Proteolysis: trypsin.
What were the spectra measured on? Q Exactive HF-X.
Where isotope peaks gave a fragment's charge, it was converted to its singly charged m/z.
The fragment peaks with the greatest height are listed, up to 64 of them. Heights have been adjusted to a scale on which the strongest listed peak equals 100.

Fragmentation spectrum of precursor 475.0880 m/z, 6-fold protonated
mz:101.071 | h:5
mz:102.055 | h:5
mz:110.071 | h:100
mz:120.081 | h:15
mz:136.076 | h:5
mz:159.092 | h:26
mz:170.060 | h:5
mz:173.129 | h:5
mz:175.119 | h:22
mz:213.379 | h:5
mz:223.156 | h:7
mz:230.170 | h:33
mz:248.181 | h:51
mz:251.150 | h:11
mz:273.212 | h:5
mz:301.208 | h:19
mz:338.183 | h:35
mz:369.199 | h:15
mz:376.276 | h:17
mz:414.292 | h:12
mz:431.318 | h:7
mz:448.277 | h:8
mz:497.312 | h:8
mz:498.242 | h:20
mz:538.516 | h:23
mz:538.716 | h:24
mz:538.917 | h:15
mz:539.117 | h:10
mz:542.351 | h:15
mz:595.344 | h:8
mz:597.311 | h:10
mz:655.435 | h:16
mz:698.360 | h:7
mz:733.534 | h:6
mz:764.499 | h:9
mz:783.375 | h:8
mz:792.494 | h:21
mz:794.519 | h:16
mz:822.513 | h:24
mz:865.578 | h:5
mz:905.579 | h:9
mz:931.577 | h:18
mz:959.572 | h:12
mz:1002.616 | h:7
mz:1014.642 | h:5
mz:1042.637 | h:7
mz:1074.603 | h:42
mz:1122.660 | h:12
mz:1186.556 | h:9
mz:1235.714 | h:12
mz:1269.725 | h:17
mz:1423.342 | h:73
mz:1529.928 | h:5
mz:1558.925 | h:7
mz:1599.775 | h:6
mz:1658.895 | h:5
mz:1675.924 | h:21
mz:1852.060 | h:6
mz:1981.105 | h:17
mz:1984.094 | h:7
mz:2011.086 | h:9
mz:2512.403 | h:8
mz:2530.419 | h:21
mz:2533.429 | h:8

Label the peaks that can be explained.
175.119 -> y1 +R, 369.199 -> y3 +GH, 498.242 -> y4 +E, 597.311 -> y5 +V, 698.360 -> y6 +T, 301.208 -> b1 +(tmt)-A, 414.292 -> b2 +L, 542.351 -> b3 +Q, 655.435 -> b4 +L, 792.494 -> b5 +H, 905.579 -> b6 +L, 1042.637 -> b7 +H, 2011.086 -> b17, 1599.775 -> y16-H2O, 273.212 -> a1, 764.499 -> a5, 1014.642 -> a7, 338.183 -> int HTV, 101.071 -> imm. Q, 102.055 -> imm. E, 110.071 -> imm. H, 159.092 -> imm. W, 230.170 -> intact tag

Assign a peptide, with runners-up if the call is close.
{"(tmt)-ALQLHLHWGAAGRPGSEHTVEGHR": "high"}

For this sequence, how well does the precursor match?
Calculated m/z 475.0881 implies an error of -0.1 ppm.